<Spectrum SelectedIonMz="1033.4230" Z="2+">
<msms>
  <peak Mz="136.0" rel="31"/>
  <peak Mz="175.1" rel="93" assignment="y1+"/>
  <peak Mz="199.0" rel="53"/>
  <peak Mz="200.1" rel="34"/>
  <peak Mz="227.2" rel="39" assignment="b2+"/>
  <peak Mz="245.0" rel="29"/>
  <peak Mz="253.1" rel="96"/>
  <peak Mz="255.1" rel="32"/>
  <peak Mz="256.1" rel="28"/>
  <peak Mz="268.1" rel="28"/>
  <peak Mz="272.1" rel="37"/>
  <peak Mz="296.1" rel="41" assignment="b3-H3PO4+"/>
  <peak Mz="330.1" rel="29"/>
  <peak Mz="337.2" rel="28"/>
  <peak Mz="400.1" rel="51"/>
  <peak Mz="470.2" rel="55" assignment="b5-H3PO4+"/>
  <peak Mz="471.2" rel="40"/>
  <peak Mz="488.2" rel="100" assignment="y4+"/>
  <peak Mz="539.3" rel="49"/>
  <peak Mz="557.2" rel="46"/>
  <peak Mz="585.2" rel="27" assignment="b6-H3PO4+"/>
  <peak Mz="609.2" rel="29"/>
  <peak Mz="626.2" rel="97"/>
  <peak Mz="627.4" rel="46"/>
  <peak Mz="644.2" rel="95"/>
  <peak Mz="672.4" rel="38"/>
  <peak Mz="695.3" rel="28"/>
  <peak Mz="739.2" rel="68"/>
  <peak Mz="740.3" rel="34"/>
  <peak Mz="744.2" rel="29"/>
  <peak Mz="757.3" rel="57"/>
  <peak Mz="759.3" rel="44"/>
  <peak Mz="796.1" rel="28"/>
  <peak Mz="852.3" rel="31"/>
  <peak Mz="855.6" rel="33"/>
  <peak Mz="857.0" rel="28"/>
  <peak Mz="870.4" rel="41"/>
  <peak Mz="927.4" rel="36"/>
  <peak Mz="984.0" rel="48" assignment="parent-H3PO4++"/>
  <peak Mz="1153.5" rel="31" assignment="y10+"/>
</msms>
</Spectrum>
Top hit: LLS(ph)SSDDDANILSS(ph)PTDR 0.35; alternatively LLSS(ph)SDDDANILSS(ph)PTDR 0.25; alternatively LLSSS(ph)DDDANILSS(ph)PTDR 0.20; alternatively LLS(ph)SSDDDANILS(ph)SPTDR 0.05
The site of the modification is ambiguous.
Protein match: Mediator of RNA polymerase II transcription subunit 24 (Med24, Q99K74) | Location: 858-875 | Taxon: Mus musculus | Precursor neutral mass: 2064.831 Da

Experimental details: The origin of the sample is Mus musculus. Note that the instrument was Orbitrap Fusion Lumos. Low-resolution MS/MS; allow 0.5 m/z on fragment masses.